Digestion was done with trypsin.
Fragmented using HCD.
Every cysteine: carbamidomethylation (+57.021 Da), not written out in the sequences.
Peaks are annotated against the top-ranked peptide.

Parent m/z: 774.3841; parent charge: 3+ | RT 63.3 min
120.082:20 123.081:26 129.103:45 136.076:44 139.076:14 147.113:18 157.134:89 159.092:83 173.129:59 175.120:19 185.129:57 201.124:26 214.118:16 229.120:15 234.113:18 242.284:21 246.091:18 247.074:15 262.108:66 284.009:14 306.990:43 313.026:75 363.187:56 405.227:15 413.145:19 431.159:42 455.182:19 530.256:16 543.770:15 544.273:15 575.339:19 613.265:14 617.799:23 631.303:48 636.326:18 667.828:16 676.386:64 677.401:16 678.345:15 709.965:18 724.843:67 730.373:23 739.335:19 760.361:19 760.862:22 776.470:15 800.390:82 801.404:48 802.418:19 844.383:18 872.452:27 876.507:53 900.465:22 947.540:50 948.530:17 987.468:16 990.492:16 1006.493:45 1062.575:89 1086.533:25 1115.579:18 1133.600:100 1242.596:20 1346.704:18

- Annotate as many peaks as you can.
  129.10 is y1-H2O; 147.11 is y1; 159.09 is Imm-W; 363.19 is y3; 413.15 is b3-H2O; 431.16 is b3; 575.34 is y5; 613.27 is b5-H2O; 676.39 is y6; 730.37 is y14-H2O²⁺; 844.38 is b7; 876.51 is y8; 947.54 is y9; 1062.58 is y10; 1133.60 is y11; 1346.70 is y13

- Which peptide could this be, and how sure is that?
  {"EDWLSVNMNVADATVTVISEK": "secure"}

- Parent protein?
  Amyloid beta precursor protein binding family B member 2 (APBB2, Q92870), residues 623 to 643.